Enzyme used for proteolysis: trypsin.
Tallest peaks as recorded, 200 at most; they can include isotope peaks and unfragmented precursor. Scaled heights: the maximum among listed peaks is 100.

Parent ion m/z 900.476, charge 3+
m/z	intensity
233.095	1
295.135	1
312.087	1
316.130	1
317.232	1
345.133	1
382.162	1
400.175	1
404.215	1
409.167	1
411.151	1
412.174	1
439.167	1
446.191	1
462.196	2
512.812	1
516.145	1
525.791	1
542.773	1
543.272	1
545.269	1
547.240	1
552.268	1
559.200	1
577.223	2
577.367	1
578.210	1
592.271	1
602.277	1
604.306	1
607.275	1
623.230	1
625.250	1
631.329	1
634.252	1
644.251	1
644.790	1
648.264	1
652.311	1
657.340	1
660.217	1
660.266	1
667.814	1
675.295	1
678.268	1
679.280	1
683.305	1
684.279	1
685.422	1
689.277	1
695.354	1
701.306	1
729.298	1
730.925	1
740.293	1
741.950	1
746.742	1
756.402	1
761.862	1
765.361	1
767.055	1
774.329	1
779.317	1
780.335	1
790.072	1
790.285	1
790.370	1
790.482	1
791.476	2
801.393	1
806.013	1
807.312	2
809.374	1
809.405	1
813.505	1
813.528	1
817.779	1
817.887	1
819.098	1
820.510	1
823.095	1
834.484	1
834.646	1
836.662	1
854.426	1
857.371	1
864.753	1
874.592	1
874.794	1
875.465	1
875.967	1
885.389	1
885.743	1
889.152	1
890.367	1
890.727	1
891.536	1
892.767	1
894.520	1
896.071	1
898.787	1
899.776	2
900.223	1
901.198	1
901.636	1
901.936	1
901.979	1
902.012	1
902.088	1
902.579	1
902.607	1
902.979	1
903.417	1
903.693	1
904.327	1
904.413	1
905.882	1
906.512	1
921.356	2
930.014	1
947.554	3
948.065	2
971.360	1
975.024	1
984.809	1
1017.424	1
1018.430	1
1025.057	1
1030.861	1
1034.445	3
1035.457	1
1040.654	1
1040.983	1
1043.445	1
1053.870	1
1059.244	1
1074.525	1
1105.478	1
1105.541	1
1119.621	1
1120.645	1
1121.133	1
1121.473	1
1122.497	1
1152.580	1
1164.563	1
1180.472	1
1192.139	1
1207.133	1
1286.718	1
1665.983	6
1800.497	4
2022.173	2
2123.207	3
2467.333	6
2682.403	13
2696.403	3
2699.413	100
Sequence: MTTQDTENISPQSLINIKPVTAAVK
ID confidence: 90%
Elemental formula: C116H199N31O40S; Bond coverage: 11 of 24; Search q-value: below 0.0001; Measured neutral mass: 2698.406 Da
Fragment matches: 685.422 is y7; 813.505 is y8; 1040.654 is y10; 577.367 is y11^2+; 1665.983 is y16; 2022.173 is y19; 2123.207 is y20; 1119.621 is y21^2+; 2467.333 is y23; 233.095 is b2; 462.196 is b4; 577.223 is b5; 678.268 is b6; 807.312 is b7; 921.356 is b8; 1034.445 is b9; 316.130 is b3-H2O; 660.266 is b6-H2O; 790.285 is b7-NH3; 904.327 is b8-NH3; 1017.424 is b9-NH3; 779.317 is a7; 2699.413 is precursor; 1018.430 is b9-NH3 isotope; 1035.457 is b9 isotope